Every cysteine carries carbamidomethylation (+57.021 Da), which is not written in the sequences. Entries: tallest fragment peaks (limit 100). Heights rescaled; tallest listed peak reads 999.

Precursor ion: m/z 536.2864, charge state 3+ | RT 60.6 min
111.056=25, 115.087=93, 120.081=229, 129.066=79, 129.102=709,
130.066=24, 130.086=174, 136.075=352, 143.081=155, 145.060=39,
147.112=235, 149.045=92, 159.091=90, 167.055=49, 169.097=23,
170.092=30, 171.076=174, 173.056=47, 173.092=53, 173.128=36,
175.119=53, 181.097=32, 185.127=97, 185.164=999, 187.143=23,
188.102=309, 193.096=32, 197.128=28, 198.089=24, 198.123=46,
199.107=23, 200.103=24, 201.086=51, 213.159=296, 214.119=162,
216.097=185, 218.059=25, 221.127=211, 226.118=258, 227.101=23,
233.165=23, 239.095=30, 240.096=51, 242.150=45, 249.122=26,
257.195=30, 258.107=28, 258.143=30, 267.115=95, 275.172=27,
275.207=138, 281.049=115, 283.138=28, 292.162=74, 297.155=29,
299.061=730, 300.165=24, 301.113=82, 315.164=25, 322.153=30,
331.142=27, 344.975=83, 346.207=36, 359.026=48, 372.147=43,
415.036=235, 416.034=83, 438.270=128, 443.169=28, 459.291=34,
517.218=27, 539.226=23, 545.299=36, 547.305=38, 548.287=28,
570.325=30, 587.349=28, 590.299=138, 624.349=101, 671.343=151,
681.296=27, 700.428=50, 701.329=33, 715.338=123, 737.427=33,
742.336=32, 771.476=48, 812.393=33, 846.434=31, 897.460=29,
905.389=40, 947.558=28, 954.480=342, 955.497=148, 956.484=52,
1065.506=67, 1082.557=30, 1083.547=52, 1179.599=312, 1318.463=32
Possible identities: {"IVNTPQGCLWYKK": "99%"}
PTMs: only the fixed ones; Chemical formula: C74H115N19O19S; Share of listed intensity explained: 43%; Protein: Nardilysin (NRDC, O43847); Residues: 683-695; Taxon: Homo sapiens
Peak labels: [(147.112, "y1"), (275.207, "y2"), (438.270, "y3"), (624.349, "y4"), (737.427, "y5"), (897.460, "y6"), (954.480, "y7"), (1179.599, "y9"), (590.299, "y9^2"), (213.159, "b2"), (129.102, "y1-H2O"), (130.086, "y1-NH3"), (257.195, "y2-H2O"), (1065.506, "y8-NH3"), (185.164, "a2"), (283.138, "int PQG"), (297.155, "int VNT-H2O"), (315.164, "int VNT"), (331.142, "int GCL"), (443.169, "int PQGC"), (517.218, "int GCLW"), (742.336, "int PQGCLW"), (136.075, "immonium Y"), (159.091, "immonium W")]

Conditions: Taxon: Homo sapiens. Sample conditions: material: cultured cells; fraction: HILIC fraction 11. Proteolysis: trypsin. Fragmentation by HCD.